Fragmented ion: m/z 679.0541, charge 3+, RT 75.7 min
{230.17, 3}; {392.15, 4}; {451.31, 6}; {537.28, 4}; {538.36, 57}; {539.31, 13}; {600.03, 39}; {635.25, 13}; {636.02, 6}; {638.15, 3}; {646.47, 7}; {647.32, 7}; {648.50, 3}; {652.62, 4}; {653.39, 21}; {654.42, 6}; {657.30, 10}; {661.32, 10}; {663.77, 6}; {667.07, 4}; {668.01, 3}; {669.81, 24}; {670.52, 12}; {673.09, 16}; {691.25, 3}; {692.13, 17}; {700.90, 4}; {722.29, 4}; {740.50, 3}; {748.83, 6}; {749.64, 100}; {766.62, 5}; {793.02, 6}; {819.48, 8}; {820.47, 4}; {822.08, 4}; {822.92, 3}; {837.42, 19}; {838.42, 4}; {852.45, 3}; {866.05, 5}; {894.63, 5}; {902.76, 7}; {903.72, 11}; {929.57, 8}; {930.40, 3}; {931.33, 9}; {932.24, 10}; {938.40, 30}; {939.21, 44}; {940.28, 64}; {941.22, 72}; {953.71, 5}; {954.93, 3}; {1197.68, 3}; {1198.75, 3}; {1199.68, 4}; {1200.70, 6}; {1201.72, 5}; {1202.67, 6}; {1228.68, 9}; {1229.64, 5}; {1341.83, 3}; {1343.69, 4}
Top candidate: (+304.21)-SNSEDK(+304.21)LN(+0.98)SK(+304.21)
Estimated confidence: very strong, 98%
Calculated monoisotopic mass: 2034.1415 Da
Mass error: -0.5 ppm
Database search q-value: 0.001
Protein match: STE20-like serine/threonine-protein kinase (SLK, Q9H2G2)
Neutral mass: 2034.140 Da
Order not shown by the fragments: N2-E4
Interpreted peaks:
{230.17, 3} n/a; {392.15, 4} b1; {451.31, 6} y1; {537.28, 4} n/a; {538.36, 57} y2; {539.31, 13} y2 13C; {600.03, 39} y5++; {635.25, 13} b6++ or y3-H2O; {636.02, 6} n/a; {638.15, 3} n/a; {646.47, 7} n/a; {647.32, 7} n/a; {648.50, 3} n/a; {652.62, 4} n/a; {653.39, 21} y3; {654.42, 6} y3 13C; {657.30, 10} y6++; {661.32, 10} n/a; {663.77, 6} n/a; {667.07, 4} n/a; {668.01, 3} n/a; {669.81, 24} n/a; {670.52, 12} n/a; {673.09, 16} parent-H2O+++; {691.25, 3} n/a; {692.13, 17} b7++; {700.90, 4} n/a; {722.29, 4} b4; {740.50, 3} n/a; {748.83, 6} n/a; {749.64, 100} b8++; {766.62, 5} y4; {793.02, 6} b9++; {819.48, 8} b5-H2O; {820.47, 4} b5-H2O 13C; {822.08, 4} n/a; {822.92, 3} n/a; {837.42, 19} b5; {838.42, 4} b5 13C; {852.45, 3} n/a; {866.05, 5} n/a; {894.63, 5} n/a; {902.76, 7} n/a; {903.72, 11} n/a; {929.57, 8} n/a; {930.40, 3} n/a; {931.33, 9} n/a; {932.24, 10} n/a; {938.40, 30} n/a; {939.21, 44} n/a; {940.28, 64} n/a; {941.22, 72} n/a; {953.71, 5} n/a; {954.93, 3} n/a; {1197.68, 3} n/a; {1198.75, 3} n/a; {1199.68, 4} n/a; {1200.70, 6} n/a; {1201.72, 5} n/a; {1202.67, 6} n/a; {1228.68, 9} n/a; {1229.64, 5} n/a; {1341.83, 3} n/a; {1343.69, 4} n/a

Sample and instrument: This sample is of Homo sapiens origin. Conditions of this sample: strain: HEK293A; material: cells; extract: streptavidin pulldown of biotinylated proteins; multiplexed conditions: Galphaq(Q209L)-TurboID, Galphaq(wild type)-TurboID, TurboID-CaaX control. Enzyme used for proteolysis: trypsin. MS/MS on Orbitrap Fusion, fragmentation by CID. MS2 resolution: low (0.5 m/z tolerance).